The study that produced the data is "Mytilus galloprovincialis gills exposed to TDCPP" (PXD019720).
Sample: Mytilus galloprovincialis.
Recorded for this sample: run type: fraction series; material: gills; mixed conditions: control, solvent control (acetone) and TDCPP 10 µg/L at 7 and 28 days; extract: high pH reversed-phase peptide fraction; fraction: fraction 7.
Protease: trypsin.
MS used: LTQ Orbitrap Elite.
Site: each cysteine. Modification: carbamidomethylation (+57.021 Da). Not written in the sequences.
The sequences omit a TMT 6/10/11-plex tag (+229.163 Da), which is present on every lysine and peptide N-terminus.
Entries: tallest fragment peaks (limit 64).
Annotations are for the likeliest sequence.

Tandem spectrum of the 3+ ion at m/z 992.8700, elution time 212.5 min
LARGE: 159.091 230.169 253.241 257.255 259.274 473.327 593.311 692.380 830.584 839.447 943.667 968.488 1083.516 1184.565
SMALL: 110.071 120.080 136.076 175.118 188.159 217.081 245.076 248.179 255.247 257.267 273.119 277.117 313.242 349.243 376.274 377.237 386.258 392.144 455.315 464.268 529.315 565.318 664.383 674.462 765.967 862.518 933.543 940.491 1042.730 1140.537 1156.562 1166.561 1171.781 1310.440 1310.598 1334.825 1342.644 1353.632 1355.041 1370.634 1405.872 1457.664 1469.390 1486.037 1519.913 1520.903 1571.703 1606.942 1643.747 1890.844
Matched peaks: Imm-F 120.080, Imm-Y 136.076, Imm-W 159.091, internal SE 217.081, cleaved tag 230.169, internal ED 245.076, internal SNA 273.119, internal FE 277.117, a1 349.243, y1 376.274, b1 377.237, internal FED 392.144, y2-H2O 455.315, b2 464.268, y2 473.327, a3 565.318, b3 593.311, a4 664.383, b4 692.380, y3 830.584, b5 839.447, a6 940.491, y4 943.667, b6 968.488, y5 1042.730, b7 1083.516, a8 1156.562, b8-H2O 1166.561, y6 1171.781, b8 1184.565, y7 1334.825, a9 1342.644, b9 1370.634, y8 1405.872, b10 1457.664, y9 1519.913, b11 1571.703, y10 1606.942
Best hit: FSEVFEDTWSNAYEVLKPK
Confidence: 99%
Chemical formula: C131[13C]12H213N26[15N]3O39; Error: -0.2 ppm; Matched intensity: 72%